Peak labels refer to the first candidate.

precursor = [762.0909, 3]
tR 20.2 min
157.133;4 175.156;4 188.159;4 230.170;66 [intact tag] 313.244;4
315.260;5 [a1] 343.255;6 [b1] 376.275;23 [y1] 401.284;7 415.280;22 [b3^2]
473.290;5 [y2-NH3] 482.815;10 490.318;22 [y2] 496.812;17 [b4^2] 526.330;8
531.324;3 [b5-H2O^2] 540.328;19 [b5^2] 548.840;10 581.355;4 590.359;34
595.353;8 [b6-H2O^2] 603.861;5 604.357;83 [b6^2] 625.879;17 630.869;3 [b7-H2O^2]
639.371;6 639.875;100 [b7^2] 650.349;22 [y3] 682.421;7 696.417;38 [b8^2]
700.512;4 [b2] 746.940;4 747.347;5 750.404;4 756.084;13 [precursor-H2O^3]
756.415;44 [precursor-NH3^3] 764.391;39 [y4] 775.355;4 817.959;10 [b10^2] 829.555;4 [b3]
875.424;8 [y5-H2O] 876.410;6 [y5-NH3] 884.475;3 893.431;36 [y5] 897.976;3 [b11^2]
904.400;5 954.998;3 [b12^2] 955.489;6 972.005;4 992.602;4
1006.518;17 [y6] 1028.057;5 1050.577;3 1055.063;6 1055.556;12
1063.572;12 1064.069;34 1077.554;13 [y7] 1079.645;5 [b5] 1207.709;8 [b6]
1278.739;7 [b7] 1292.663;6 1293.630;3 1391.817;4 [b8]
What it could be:
  [TMT6plex]-LK[TMT6plex]EYSQALENC[Carbamidomethyl]NK[TMT6plex]: confident, 99%
Chemical formula: C91[13C]12H169N22[15N]3O30S
Bonds covered: 12 of 12
Precursor neutral mass: 2283.251 Da
Order not shown by the fragments: none

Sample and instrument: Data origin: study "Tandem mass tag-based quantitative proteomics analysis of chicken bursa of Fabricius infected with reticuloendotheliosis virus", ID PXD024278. The sample under study is from Gallus gallus. Conditions of this sample: strain: specific-pathogen-free chicken; material: bursa of Fabricius; fraction: 5. Digestion protease: trypsin. Fragmentation: HCD; instrument: Q Exactive Plus.